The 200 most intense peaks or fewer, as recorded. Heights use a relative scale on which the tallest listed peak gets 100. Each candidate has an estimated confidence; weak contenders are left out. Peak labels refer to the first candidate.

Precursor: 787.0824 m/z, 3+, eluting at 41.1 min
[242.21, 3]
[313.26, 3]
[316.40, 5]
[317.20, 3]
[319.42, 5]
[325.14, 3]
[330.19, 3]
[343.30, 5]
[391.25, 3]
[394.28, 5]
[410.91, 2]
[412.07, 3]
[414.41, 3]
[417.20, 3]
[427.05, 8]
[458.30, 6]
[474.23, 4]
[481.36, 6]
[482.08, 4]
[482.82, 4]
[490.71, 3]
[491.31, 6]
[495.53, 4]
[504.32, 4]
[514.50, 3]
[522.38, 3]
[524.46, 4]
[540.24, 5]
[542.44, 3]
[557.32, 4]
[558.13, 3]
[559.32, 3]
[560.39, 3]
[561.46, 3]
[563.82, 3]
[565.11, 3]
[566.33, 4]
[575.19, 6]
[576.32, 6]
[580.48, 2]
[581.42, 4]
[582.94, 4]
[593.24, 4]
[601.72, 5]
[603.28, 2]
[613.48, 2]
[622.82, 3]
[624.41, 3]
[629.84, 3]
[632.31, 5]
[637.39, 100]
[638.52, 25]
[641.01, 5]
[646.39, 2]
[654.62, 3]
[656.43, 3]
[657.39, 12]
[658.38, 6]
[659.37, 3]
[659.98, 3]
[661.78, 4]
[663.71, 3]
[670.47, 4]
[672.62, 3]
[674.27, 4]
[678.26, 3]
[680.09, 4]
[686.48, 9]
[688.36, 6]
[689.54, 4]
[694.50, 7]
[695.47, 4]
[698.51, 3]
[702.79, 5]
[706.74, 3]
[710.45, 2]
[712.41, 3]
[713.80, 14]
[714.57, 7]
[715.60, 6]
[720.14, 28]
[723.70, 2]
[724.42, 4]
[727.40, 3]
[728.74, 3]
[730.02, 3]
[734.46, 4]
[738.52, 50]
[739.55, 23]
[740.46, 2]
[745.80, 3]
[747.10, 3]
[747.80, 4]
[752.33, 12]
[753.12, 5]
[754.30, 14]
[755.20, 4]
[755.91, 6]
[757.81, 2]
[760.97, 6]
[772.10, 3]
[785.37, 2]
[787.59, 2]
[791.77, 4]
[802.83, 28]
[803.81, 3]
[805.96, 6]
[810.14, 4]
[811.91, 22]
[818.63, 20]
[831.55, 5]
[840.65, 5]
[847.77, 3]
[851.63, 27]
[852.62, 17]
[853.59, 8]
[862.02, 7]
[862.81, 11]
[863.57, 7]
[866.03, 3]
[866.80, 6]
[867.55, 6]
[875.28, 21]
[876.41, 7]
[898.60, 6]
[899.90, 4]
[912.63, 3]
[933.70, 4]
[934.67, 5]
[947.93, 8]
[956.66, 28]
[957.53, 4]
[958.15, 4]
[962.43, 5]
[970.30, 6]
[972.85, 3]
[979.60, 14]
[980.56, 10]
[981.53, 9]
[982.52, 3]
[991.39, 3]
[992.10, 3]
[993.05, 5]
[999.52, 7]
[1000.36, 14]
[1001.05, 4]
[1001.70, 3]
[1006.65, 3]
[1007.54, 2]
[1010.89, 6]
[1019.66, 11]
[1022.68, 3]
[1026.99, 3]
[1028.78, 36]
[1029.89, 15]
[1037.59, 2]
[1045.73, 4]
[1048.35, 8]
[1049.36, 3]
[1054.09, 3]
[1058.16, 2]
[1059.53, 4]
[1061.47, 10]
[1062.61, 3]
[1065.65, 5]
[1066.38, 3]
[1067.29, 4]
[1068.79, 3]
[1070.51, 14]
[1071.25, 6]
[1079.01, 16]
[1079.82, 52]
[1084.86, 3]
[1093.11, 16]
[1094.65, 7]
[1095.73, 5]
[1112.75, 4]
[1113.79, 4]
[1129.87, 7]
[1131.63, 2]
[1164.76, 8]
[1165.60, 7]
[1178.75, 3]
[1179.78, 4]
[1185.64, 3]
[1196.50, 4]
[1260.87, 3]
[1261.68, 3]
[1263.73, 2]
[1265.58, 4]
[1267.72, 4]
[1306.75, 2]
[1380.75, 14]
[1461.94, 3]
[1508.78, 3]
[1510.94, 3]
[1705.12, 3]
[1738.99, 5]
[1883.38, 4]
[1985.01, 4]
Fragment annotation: y5 = 637.39, y6 = 738.52, y7 = 851.63, y8 = 979.60, y9 = 1094.65, y14(2+) = 818.63, y15(2+) = 875.28, y16(2+) = 956.66, y17(2+) = 1000.36, y18(2+) = 1028.78, y18(3+) = 686.48, y19(2+) = 1079.01, y19(3+) = 720.14, b7 = 724.42, b10 = 1065.65, b11 = 1164.76, b13 = 1380.75, b14 = 1508.78, b15(2+) = 811.91, b20(2+) = 1093.11, y18-H2O(2+) = 1019.66, b15-H2O(2+) or b15-NH3(2+) = 802.83, y5+i = 638.52, y6+i = 739.55, y7+i = 852.62, y8+i = 980.56, y9+i = 1095.73, b11+i = 1165.60
Ranking:
- TTTGSYIANRVTDKLTPIHDR (99%)
Monoisotopic mass: 2358.2292 Da
Precursor mass error: -1.6 ppm
Share of listed intensity explained: 41%
Bonds covered: 14 of 20
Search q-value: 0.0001
Observed mass: 2358.225 Da
Order taken from the database: A8-R10, P17-D20

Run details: The sample is from Sus scrofa domesticus. Sample details: strain: Pietrain; material: epididymal spermatozoa; health: mature fertile; fraction: gel band 14; extract: SDS extraction, SDS-PAGE in-gel tryptic digest. Protein digestion was performed with trypsin. Fragmentation by CID; spectra measured on LTQ Orbitrap Velos. Fragments were measured at unit resolution, so match them within 0.5 m/z.